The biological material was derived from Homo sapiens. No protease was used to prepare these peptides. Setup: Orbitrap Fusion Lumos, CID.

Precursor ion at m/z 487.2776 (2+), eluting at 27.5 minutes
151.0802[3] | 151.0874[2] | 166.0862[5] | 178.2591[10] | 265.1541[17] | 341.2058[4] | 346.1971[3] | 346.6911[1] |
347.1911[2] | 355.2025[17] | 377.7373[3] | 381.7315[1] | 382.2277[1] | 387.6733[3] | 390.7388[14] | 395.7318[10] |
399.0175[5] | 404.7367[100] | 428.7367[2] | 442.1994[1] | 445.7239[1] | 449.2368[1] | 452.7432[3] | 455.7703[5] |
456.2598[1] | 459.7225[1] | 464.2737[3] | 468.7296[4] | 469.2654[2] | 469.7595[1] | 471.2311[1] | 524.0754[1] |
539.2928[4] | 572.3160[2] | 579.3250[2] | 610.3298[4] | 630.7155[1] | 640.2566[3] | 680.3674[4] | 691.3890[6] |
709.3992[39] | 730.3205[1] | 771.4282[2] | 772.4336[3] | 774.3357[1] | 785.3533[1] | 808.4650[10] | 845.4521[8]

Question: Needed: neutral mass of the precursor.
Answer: M = (m/z − 1.00728) × 2 = 972.541 Da.

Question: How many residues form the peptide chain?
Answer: Length: 9 residues.

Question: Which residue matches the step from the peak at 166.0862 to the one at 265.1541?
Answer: That is a gap of 99.0679, so it matches valine (V) (residue mass 99.0684).

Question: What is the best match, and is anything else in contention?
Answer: KTATHAVVF
Probability correct: 99%

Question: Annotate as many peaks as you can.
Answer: 166.0862 y1, 265.1541 y2, 346.1971 b7-H2O++, 346.6911 b7-NH3++, 355.2025 b7++, 395.7318 b8-H2O++, 404.7367 b8++, 539.2928 b5, 572.3160 y5, 610.3298 b6, 691.3890 b7-H2O, 709.3992 b7, 808.4650 b8, 845.4521 y8